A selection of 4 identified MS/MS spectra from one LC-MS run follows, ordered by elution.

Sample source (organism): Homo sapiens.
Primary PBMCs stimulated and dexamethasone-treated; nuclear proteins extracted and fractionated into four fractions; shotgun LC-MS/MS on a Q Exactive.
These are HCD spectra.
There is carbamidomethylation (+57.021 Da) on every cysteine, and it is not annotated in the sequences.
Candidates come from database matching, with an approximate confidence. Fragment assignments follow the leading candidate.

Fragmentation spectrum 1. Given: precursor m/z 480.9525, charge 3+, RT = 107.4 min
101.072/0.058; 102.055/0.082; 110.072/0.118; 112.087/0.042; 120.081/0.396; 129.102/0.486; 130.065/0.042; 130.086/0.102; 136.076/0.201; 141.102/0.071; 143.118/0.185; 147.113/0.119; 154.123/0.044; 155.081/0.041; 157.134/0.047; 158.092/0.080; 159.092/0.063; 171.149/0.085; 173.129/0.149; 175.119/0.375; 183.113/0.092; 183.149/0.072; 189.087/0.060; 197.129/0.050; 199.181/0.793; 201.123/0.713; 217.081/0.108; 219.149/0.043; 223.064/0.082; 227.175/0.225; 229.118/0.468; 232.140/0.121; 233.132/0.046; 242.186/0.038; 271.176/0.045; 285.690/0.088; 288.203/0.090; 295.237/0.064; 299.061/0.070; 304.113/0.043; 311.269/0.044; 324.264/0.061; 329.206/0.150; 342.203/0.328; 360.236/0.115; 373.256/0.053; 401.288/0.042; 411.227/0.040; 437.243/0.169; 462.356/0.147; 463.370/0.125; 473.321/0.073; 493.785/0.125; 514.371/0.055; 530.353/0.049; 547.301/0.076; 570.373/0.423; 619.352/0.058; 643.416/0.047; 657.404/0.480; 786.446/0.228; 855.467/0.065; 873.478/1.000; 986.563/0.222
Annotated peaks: 175.119 [y1 +R], 232.140 [y2 +G], 360.236 [y3 +K], 473.321 [y4 +I], 570.373 [y5 +P], 285.690 [y5(2+)], 657.404 [y6 +S], 329.206 [y6(2+)], 786.446 [y7 +E], 873.478 [y8 +S], 437.243 [y8(2+)], 986.563 [y9 +I], 493.785 [y9(2+)], 227.175 [b2 +IL], 342.203 [b3 +D], 158.092 [y1-17], 855.467 [y8-18], 199.181 [a2], 173.129 [IS-28 internal], 183.113 [IS-18 internal], 189.087 [SE-28 internal], 201.123 [IS internal], 217.081 [SE internal], 229.118 [LD internal], 242.186 [IK internal], 304.113 [SES internal], 102.055 [Imm-E], 112.087 [Imm-R-17]
Candidate: ILDLISESPIKGR
Estimated probability: 0.99
Formula: C64H113N17O20 | Matched intensity: 67%

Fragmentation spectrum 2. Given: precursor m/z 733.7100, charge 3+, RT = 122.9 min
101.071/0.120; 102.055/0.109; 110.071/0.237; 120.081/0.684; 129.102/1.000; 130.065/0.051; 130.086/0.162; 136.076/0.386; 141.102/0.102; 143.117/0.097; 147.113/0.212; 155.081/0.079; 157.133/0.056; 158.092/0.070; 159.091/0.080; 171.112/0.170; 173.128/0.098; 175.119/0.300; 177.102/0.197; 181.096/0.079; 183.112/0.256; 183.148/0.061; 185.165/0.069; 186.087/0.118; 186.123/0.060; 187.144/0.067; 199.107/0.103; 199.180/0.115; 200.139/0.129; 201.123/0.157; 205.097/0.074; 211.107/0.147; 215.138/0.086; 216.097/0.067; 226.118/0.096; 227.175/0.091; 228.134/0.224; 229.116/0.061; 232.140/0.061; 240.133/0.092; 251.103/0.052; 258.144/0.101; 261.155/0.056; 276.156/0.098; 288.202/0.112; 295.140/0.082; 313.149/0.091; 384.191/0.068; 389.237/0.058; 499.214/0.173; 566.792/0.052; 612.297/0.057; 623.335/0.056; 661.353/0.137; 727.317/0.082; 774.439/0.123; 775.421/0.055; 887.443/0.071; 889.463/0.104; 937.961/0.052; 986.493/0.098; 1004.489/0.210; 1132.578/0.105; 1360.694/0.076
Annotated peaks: 147.113 [y1 +K], 276.156 [y2 +E], 389.237 [y3 +L], 661.353 [y6 +GNT], 774.439 [y7 +L], 889.463 [y8 +D], 1004.489 [y9 +D], 1132.578 [y10 +K], 566.792 [y10(2+)], 623.335 [y11(2+) +L], 1360.694 [y12 +D], 887.443 [y16(2+)], 937.961 [y17(2+) +T], 986.493 [y18(2+) +P], 228.134 [b2 +IN], 129.102 [y1-18], 130.086 [y1-17], 258.144 [y2-18], 211.107 [b2-17], 200.139 [a2], 295.140 [NPT-18 internal], 313.149 [NPT internal], 499.214 [PTNAD internal], 612.297 [PTNADI internal], 102.055 [Imm-E]
Candidate: INPTNADIDLKDDLGNTLEK
Estimated probability: 0.99
Formula: C93H155N25O36 | Matched intensity: 43%

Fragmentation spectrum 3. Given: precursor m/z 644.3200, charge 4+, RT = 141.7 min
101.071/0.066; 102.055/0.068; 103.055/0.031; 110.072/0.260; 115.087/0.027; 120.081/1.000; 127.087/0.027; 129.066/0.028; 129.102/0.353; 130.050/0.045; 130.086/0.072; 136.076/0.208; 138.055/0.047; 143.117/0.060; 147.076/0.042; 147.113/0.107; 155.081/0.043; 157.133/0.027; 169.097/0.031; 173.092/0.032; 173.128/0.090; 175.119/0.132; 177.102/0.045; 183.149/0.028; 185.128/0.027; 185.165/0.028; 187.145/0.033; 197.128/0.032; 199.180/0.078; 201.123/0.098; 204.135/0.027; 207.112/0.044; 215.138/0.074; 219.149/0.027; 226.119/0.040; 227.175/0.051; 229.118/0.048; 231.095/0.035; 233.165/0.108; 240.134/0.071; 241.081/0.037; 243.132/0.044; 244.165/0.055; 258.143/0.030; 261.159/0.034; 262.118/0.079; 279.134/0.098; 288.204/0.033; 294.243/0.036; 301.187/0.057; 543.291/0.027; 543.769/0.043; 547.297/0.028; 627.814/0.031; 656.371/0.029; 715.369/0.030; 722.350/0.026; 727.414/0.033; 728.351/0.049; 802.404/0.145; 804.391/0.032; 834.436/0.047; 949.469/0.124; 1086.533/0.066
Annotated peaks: 147.113 [y1 +K], 244.165 [y2 +P], 301.187 [y3 +G], 543.291 [y5 +NQ], 715.369 [y7 +TA], 802.404 [y8 +S], 949.469 [y9 +F], 1086.533 [y10 +H], 543.769 [y10(2+)], 262.118 [b3 +GGF], 129.102 [y1-18], 130.086 [y1-17], 804.391 [b14-18(2+)], 127.087 [GP-28 internal], 155.081 [GP internal], 173.092 [TA internal], 199.180 [LL-28 internal], 201.123 [DL-28 internal], 215.138 [IE-28 internal], 227.175 [LL internal], 229.118 [DL internal], 233.165 [FI-28 internal], 240.134 [EK-18 internal], 243.132 [IE internal], 258.143 [EK internal], 261.159 [FI internal], 101.071 [Imm-Q], 102.055 [Imm-E], 110.072 [Imm-H], 120.081 [Imm-F]
Candidate: GGFIEEEKEDLLQHFSTANQGPK
Estimated probability: 0.90
Formula: C113H172N30O39 | Matched intensity: 68%

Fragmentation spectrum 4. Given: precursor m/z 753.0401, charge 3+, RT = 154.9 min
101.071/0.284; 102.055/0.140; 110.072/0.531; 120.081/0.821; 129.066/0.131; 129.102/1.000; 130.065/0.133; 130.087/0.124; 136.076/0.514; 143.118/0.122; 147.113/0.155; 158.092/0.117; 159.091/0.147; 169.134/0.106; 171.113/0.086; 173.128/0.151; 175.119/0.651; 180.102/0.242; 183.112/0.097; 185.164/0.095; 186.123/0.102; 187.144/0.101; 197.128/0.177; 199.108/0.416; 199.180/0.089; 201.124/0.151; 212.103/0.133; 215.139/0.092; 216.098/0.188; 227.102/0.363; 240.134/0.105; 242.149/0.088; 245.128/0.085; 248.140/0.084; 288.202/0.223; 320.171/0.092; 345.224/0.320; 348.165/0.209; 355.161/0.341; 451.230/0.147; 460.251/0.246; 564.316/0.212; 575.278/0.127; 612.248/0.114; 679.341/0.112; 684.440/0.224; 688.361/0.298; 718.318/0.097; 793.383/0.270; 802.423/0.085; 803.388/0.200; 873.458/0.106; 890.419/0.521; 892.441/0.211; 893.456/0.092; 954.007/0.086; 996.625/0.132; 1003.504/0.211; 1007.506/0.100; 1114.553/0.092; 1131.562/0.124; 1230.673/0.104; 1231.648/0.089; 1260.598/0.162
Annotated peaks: 175.119 [y1 +R], 345.224 [y3 +AV], 460.251 [y4 +D], 575.278 [y5 +D], 688.361 [y6 +I], 803.388 [y7 +D], 890.419 [y8 +S], 1003.504 [y9 +I], 1131.562 [y10 +Q], 1260.598 [y11 +E], 227.102 [b2 +PE], 355.161 [b3 +Q], 158.092 [y1-17], 199.108 [a2], 101.071 [Imm-Q], 102.055 [Imm-E], 159.091 [Imm-W]
Candidate: PEQWSQLKEQISDIDDAVR
Estimated probability: 0.99
Formula: C97H153N27O35 | Matched intensity: 35%